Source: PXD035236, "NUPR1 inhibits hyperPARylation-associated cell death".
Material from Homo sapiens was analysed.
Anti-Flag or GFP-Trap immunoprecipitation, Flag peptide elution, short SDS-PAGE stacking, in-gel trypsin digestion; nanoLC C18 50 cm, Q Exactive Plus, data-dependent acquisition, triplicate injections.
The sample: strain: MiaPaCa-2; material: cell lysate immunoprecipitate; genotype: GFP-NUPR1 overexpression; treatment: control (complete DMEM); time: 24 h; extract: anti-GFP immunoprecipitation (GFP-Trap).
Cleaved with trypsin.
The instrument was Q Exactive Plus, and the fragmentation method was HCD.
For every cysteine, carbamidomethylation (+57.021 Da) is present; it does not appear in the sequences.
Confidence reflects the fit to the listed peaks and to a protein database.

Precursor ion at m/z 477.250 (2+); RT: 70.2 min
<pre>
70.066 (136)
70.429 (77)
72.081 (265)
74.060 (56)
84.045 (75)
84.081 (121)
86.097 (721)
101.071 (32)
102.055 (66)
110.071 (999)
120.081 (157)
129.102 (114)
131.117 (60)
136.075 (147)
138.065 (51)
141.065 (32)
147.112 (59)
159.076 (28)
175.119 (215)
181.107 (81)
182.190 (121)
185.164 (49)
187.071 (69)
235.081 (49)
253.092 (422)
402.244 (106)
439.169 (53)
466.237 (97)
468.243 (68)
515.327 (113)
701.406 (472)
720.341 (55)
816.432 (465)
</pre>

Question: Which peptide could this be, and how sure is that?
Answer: HDWIINR 99%

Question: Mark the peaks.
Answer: 175.119 (y1); 402.244 (y3); 515.327 (y4); 701.406 (y5); 816.432 (y6); 253.092 (b2); 439.169 (b3); 235.081 (b2-H2O); 468.243 (precursor-H2O++); 86.097 (imm(L/I)); 110.071 (imm(H))

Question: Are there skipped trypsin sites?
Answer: None.

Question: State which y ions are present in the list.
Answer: y1, y3, y4, y5 and y6.

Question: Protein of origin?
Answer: Holocytochrome c-type synthase (HCCS, P53701), residues 211 to 217.

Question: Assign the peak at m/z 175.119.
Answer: m/z: 175.119 | Ion: y1 | Description: the last residue (R), charge 1+